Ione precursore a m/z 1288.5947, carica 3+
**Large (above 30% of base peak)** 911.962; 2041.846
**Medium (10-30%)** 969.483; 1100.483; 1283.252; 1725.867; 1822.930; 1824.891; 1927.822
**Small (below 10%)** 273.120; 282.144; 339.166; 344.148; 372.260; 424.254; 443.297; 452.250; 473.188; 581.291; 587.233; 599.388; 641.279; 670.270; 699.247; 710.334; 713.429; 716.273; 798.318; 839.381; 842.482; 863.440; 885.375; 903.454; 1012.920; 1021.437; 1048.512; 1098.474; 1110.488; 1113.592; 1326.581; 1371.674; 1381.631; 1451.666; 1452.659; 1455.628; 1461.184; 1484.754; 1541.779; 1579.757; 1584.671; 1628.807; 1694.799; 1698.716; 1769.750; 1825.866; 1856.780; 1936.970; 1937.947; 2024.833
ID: DLDENEVERPEEENASANPPSGIEEEAAENGVAKPK
Posterior probability: 0.99
Chemical formula: C159H251N45O67; Calculated mass: 3862.7617 Da; Precursor error: +0.1 ppm; Intensity explained: 81%; Bonds covered: 24 of 35; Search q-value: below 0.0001; From protein: Pre-mRNA 3'-end-processing factor FIP1 (Fip1l1, Q9D824); Position in protein: 41-76; Measured neutral mass: 3862.762 Da; Order taken from the database: D1-D3, V7-R9, P10-E11, E26-A28, G31-V32, K34-K36
Ion assignments:
372.26,y3 +KPK
443.30,y4 +A
599.39,y6 +GV
713.43,y7 +N
842.48,y8 +E
1113.59,y11 +EAA
1371.67,y13 +EE
1484.75,y14 +I
1541.78,y15 +G
1628.81,y16 +S
1725.87,y17 +P
863.44,y17++
1822.93,y18 +P
911.96,y18++
1936.97,y19 +N
344.15,b3 +DLD
473.19,b4 +E
587.23,b5 +N
716.27,b6 +E
1100.48,b9 +VER
1326.58,b11 +PE
1455.63,b12 +E
1584.67,b13 +E
1698.72,b14 +N
1769.75,b15 +A
885.38,b15++
1856.78,b16 +S
1927.82,b17 +A
2041.85,b18 +N
1021.44,b18++
903.45,y18-NH3++
699.25,b6-NH3
798.32,b7-NH3
2024.83,b18-NH3
1012.92,b18-NH3++
273.12,int NAS
282.14,int PPS
339.17,int PPSG
452.25,int PPSGI
581.29,int PPSGIE
670.27,int PEEENA

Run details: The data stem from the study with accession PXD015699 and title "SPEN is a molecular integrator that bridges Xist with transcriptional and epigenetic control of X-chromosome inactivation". The sample comes from Mus musculus. Sample conditions: material: nuclear extract; extract: GFP-trap immunoprecipitate. The digest was prepared with trypsin. The instrument in this experiment was Q Exactive HF-X; ions were fragmented by HCD.